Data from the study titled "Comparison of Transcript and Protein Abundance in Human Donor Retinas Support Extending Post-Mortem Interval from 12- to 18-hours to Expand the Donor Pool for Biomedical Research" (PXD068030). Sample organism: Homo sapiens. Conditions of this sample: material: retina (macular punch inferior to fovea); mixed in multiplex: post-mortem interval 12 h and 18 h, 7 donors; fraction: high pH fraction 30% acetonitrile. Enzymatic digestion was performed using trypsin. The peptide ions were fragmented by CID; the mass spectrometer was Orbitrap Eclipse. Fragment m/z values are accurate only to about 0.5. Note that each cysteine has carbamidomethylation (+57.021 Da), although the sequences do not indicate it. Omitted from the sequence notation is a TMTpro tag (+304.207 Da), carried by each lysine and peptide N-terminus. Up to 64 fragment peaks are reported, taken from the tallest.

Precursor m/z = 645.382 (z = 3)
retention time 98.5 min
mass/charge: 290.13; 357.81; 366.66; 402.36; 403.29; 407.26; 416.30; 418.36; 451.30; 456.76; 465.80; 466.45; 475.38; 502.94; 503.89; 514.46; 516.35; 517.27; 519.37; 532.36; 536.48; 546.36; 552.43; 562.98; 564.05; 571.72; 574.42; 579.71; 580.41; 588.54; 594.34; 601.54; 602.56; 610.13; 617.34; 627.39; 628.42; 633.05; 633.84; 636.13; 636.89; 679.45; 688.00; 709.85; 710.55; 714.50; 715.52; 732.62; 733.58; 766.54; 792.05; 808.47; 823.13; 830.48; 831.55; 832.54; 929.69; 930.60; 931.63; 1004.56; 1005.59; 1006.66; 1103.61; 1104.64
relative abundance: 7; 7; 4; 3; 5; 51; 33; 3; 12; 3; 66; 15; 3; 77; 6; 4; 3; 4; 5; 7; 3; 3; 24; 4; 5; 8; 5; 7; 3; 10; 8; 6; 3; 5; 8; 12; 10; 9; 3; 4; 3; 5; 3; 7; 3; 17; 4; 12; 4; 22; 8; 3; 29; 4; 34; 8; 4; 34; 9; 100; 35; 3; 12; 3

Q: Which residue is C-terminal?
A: Arginine, i.e. R.

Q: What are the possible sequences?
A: LGLGSVVPVEYLLDR
Assignment confidence: near certain, 99%
Close rivals: none

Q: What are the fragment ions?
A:
290.13  y2
403.29  y3
516.35  y4
679.45  y5
808.47  y6
1004.56  y8
502.94  y8 2+
1103.61  y9
552.43  y9 2+
418.36  b1
475.38  b2
588.54  b3
732.62  b5
831.55  b6
416.30  b6 2+
930.60  b7
465.80  b7 2+
514.46  b8 2+
564.05  b9 2+
766.54  b12 2+
823.13  b13 2+
627.39  b4-H2O
714.50  b5-H2O
715.52  b5-H2O iso1
733.58  b5 iso1
832.54  b6 iso1
931.63  b7 iso1
1005.59  y8 iso1
1104.64  y9 iso1

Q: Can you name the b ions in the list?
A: b1, b2, b3, b5, b6, b7, b8, b9, b12 and b13.